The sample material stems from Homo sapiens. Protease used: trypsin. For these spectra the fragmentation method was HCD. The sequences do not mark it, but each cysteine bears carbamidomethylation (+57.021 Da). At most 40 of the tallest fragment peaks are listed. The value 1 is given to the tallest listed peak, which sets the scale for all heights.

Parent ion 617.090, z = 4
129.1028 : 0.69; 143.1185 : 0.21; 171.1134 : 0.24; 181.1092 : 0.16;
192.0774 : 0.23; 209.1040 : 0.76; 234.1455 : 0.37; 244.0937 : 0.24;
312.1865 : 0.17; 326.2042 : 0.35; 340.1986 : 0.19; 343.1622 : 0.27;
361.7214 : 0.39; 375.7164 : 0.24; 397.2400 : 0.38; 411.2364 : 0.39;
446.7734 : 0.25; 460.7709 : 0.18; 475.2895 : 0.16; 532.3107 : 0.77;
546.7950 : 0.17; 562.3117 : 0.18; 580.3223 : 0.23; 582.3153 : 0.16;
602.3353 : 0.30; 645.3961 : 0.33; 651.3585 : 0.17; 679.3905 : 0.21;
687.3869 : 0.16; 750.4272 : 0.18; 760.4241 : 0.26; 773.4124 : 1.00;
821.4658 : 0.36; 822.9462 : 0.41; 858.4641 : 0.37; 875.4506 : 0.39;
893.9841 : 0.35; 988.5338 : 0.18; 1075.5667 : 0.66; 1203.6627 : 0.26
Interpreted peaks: 234.1455 = y2 +SK, 475.2895 = y5 +GAL, 532.3107 = y6 +G, 645.3961 = y7 +I, 760.4241 = y8 +D, 875.4506 = y9 +D, 988.5338 = y10 +I, 1075.5667 = y11 +S, 1203.6627 = y12 +K, 602.3353 = y12 2+, 687.3869 = y14 2+ +AV, 773.4124 = y16 2+ +GD, 822.9462 = y17 2+ +V, 858.4641 = y18 2+ +A, 893.9841 = y19 2+ +A, 209.1040 = b2 +AH, 580.3223 = b6, 679.3905 = b7 +V, 340.1986 = b7 2+, 750.4272 = b8 +A, 375.7164 = b8 2+, 821.4658 = b9 +A, 411.2364 = b9 2+, 460.7709 = b10 2+ +V, 546.7950 = b12 2+ +GD, 582.3153 = b13 2+ +A, 129.1028 = y1-H2O, 562.3117 = b6-H2O, 181.1092 = a2, 143.1185 = internal VA-CO, 171.1134 = internal VA, 244.0937 = internal GDA, 343.1622 = internal AVGD
Match: AHGSKVVAAVGDAVKSIDDIGGALSK - firm
PTMs: none
Calculated mass: 2464.3286 Da
Share of listed intensity explained: 85%
Bonds covered: 17 of 25
Source protein: Hemoglobin subunit zeta (HBZ, P02008)
Position in protein: 58-83